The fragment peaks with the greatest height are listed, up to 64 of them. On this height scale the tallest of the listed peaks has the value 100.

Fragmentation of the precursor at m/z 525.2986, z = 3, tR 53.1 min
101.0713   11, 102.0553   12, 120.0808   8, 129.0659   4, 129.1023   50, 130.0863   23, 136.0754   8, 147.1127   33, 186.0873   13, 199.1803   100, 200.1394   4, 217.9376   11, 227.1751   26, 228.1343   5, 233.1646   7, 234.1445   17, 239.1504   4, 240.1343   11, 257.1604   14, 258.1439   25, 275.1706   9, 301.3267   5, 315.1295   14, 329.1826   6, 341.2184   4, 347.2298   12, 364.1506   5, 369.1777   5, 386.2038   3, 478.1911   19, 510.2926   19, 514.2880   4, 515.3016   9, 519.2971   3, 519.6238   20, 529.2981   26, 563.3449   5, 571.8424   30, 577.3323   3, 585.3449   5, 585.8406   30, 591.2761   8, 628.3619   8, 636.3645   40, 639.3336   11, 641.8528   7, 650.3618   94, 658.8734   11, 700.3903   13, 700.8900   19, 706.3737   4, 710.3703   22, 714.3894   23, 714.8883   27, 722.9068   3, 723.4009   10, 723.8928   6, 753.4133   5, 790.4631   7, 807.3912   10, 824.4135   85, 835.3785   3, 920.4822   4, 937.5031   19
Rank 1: RASWRIISSIEQK (prob. 90%)
Theoretical neutral mass: 1572.8736 Da | Intensity explained: 43% | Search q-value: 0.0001 | Protein match: 14-3-3 protein epsilon (Ywhae, P62259) | Species: Mus musculus | Neutral mass: 1572.874 Da
Marked peaks:
101.0713   11 imm Q, 102.0553   12 imm E, 120.0808   8 ?, 129.0659   4 ?, 129.1023   50 y1-18, 130.0863   23 y1-17, 136.0754   8 ?, 147.1127   33 y1, 186.0873   13 ?, 199.1803   100 ?, 200.1394   4 ?, 217.9376   11 ?, 227.1751   26 ?, 228.1343   5 ?, 233.1646   7 ?, 234.1445   17 ?, 239.1504   4 ?, 240.1343   11 ?, 257.1604   14 y2-18, 258.1439   25 y2-17, 275.1706   9 y2, 301.3267   5 ?, 315.1295   14 ?, 329.1826   6 b5^2, 341.2184   4 ?, 347.2298   12 ?, 364.1506   5 ?, 369.1777   5 ?, 386.2038   3 y3-18, 478.1911   19 ?, 510.2926   19 ?, 514.2880   4 ?, 515.3016   9 ?, 519.2971   3 p-18^3, 519.6238   20 p-17^3, 529.2981   26 b9^2, 563.3449   5 ?, 571.8424   30 ?, 577.3323   3 b10-17^2, 585.3449   5 ?, 585.8406   30 b10^2, 591.2761   8 ?, 628.3619   8 ?, 636.3645   40 ?, 639.3336   11 ?, 641.8528   7 b11-17^2, 650.3618   94 b11^2, 658.8734   11 ?, 700.3903   13 y12-18^2, 700.8900   19 y12-18^2 iso1, 706.3737   4 ?, 710.3703   22 ?, 714.3894   23 b12^2, 714.8883   27 b12^2 iso1, 722.9068   3 ?, 723.4009   10 ?, 723.8928   6 ?, 753.4133   5 b6-17, 790.4631   7 ?, 807.3912   10 ?, 824.4135   85 ?, 835.3785   3 ?, 920.4822   4 ?, 937.5031   19 ?
Apparently also in the isolation window: LLNAEYISK (2+, m/z 525.79): b2 227.1751, y2 234.1445, b3 341.2184, y3 347.2298, y4 510.2926, y5 639.3336, y6 710.3703, y7 824.4135, y8 937.5031

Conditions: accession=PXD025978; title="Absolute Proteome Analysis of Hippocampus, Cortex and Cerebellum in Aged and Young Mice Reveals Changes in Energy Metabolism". The sample was obtained from Mus musculus. Enzymatic digestion was performed using trypsin. Mass spectrometer: Q Exactive HF. Fragmentation method: HCD.